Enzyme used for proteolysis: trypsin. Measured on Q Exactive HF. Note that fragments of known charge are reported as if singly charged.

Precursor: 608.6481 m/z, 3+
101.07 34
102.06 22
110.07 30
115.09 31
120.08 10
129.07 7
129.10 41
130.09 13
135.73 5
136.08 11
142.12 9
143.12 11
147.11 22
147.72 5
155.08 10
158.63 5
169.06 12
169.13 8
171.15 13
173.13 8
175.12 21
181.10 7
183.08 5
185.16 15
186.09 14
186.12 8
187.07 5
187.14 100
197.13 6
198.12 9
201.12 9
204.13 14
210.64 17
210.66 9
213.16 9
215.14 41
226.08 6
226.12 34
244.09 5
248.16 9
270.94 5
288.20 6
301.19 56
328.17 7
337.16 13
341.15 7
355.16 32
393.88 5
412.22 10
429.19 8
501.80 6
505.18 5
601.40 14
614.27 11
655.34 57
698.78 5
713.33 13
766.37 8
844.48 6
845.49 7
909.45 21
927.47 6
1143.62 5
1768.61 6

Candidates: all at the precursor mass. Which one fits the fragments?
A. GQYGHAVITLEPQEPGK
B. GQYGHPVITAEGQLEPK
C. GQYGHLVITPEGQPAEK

Answer A: GQYGHAVITLEPQEPGK. b and y ions with a match: 9 for A, 2 for B and 2 for C.

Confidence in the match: 0.99
Peaks accounted for: 147.11 y1 | 204.13 y2 | 301.19 y3 | 655.34 y6 | 328.17 y6++ | 186.09 b2 | 614.27 b6 | 713.33 b7 | 927.47 b9 | 129.10 y1-H2O | 130.09 y1-NH3 | 186.12 y2-H2O | 412.22 y4-H2O | 766.37 y7-H2O | 169.06 b2-NH3 | 909.45 b9-H2O | 355.16 int. EPQ | 429.19 int. YGHA | 101.07 Q immonium | 102.06 E immonium | 110.07 H immonium | 136.08 Y immonium